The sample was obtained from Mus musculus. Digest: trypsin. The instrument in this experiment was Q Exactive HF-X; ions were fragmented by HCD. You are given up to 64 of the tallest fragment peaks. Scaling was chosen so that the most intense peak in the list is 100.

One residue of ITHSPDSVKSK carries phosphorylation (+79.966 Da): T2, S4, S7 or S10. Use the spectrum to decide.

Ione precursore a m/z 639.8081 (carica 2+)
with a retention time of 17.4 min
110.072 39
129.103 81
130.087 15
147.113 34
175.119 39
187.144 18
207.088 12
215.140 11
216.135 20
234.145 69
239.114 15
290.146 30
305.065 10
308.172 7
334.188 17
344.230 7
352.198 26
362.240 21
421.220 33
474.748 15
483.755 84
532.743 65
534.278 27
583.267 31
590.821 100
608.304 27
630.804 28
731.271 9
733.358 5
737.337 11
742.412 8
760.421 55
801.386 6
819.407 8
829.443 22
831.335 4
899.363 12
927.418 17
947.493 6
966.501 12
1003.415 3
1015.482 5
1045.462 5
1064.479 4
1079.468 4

The assignment to S4 agrees with b3 at 352.198, y9^2 at 532.743 and y8 at 927.418, while the assignment to T2 does not. There is a fit between b6 at 731.271 and y7 at 760.421 and S4, and none between b6 at 731.271 and y7 at 760.421 and S7. Supporting ion data: y2 at 234.145, y3 at 362.240 and y7 at 760.421. Fit: S4, not S10. Position of the modification: S4. Written out: ITHS[Phospho]PDSVKSK.

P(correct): 99%
Ions assigned:
y1 +K	147.113
y2 +S	234.145
y3 +K	362.240
y7	760.421
y8 +S[Phospho]	927.418
y9 +H	1064.479
y9^2	532.743
y10^2 +T	583.267
b2 +IT	215.140
b3 +H	352.198
b6 +S[Phospho]PD	731.271
y1-H2O	129.103
y1-NH3	130.087
y2-H2O	216.135
y3-H2O	344.230
y7-H2O	742.412
y8-H3PO4	829.443
y9-H3PO4	966.501
y9-H3PO4^2	483.755
y10-H3PO4^2	534.278
b3-H2O	334.188
b4-H3PO4	421.220
b8-H3PO4	819.407
b8-H2O	899.363
b9-H3PO4	947.493
a2	187.144
p-H3PO4^2	590.821
p-H2O^2	630.804
internal TH	239.114
internal HS[Phospho]	305.065
Imm-H	110.072